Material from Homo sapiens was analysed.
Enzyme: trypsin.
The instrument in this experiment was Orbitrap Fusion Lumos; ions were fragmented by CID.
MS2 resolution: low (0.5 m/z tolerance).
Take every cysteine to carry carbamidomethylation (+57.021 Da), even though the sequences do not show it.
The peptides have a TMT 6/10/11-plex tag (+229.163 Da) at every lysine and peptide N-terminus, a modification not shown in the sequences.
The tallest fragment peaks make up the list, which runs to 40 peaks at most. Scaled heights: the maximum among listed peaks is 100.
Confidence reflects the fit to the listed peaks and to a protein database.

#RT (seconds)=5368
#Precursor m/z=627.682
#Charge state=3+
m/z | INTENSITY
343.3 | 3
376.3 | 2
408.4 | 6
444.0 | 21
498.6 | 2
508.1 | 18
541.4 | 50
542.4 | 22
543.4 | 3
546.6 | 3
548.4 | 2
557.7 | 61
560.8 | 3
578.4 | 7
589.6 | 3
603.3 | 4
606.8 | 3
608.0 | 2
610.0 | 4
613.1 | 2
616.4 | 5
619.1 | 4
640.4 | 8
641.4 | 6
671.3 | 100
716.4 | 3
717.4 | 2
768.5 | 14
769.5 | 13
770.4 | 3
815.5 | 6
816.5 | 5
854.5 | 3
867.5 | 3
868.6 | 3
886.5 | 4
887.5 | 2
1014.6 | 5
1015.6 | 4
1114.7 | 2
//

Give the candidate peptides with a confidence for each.
EEVEVAQVQVPTPAR
Confidence: high

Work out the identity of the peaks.
b(10)++ (671.3), b(8)++ (557.7), y(5)+ (541.4), y(5)+ isotope (542.4), b(6)++ (444.0), b(7)++ (508.1), y(7)+ (768.5), y(6)+ (640.4), b(5)+ (815.5), b(7)+ (1014.6), b(7)+ isotope (1015.6), b(6)+ (886.5), b(4)+ (716.4), y(3)+ (343.3), y(8)+ (867.5), b(6)+ isotope (887.5), b(8)-H2O++ (548.4)

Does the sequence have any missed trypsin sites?
Missed cleavages: none.

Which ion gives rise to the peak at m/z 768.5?
The peak at m/z 768.5 is y(7)+: the last 7 residues (QVPTPAR), charge 1+.

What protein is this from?
tRNA (guanine(27)-N(2))-dimethyltransferase (TRMT1L, Q7Z2T5), residues 15 to 29.